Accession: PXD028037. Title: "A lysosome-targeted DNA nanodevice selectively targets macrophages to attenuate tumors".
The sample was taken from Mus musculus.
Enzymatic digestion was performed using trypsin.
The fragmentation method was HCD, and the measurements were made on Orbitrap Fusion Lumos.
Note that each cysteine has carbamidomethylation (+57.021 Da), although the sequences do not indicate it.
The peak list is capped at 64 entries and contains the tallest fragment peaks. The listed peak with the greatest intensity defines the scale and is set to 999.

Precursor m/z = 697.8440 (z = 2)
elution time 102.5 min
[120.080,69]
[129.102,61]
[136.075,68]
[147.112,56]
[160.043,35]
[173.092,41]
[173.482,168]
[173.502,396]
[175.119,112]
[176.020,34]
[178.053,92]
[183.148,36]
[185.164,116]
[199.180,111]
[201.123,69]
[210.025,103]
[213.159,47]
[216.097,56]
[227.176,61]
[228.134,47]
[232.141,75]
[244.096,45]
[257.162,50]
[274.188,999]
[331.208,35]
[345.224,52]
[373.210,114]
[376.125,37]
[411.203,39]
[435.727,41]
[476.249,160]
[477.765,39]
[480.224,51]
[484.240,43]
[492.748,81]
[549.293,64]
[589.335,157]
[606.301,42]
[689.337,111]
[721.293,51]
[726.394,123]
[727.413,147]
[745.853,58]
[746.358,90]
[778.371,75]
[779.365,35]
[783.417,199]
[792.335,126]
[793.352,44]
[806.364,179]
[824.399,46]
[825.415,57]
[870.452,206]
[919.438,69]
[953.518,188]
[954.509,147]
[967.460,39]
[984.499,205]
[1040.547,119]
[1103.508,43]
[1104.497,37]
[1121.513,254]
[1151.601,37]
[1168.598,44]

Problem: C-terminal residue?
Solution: R, arginine.

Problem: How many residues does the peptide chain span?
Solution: The peptide is 12 residues long.

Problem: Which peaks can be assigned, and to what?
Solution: y1 +R = 175.119, y2 +V = 274.188, y4 +SD = 476.249, y5 +I = 589.335, y6 +H = 726.394, y7 +G = 783.417, y8 +S = 870.452, y8²⁺ = 435.727, y9 +N = 984.499, y9²⁺ = 492.748, y10²⁺ +L = 549.293, b3 +[Gln->pyro-Glu]-QWL = 411.203, b7 = 806.364, b8 +I = 919.438, b10 +SD = 1121.513, y2-NH3 = 257.162, y9-NH3 = 967.460, y9-NH3²⁺ = 484.240, b10-H2O = 1103.508, b10-NH3 = 1104.497, a7 = 778.371, p-NH3²⁺ = 689.337, internal IS = 201.123, internal LN = 228.134

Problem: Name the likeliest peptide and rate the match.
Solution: [Gln->pyro-Glu]-QWLNSGHISDVR (0.99)
Looks chimeric with: LIQSPEPLDLNR (2+, m/z 697.89): b2 = 227.176, y6 = 727.413, y8 = 953.518, y9 = 1040.547, y10 = 1168.598